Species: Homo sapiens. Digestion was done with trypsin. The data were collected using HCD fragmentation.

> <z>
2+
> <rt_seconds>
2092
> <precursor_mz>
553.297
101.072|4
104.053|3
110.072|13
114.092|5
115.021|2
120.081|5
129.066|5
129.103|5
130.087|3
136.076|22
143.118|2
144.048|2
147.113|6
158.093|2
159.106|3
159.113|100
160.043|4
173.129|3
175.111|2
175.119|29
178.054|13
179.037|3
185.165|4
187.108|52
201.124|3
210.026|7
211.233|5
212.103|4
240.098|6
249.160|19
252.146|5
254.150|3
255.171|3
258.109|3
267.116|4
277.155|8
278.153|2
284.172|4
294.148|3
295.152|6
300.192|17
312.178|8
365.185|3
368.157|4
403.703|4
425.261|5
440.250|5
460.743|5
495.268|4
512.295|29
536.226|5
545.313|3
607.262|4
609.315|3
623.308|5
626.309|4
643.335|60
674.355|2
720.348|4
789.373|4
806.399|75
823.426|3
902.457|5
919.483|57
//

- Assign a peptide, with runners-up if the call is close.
  SVLYMSLHR
How sure: confident
Other candidates: none

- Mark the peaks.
  159.113 [a2]; 806.399 [y6]; 643.335 [y5]; 919.483 [y7]; 187.108 [b2]; 512.295 [y4]; 175.119 [y1]; 136.076 [imm Y]; 249.160 [LY-CO internal]; 300.192 [b3]; 110.072 [imm H]; 277.155 [LY internal]; 312.178 [y2]; 295.152 [y2-NH3]; 425.261 [y3]; 902.457 [y7-NH3]; 626.309 [y5-NH3]; 403.703 [y6++]; 789.373 [y6-NH3]; 495.268 [y4-NH3]; 201.124 [SL internal]; 173.129 [SL-CO internal]; 104.053 [imm M]; 158.093 [y1-NH3]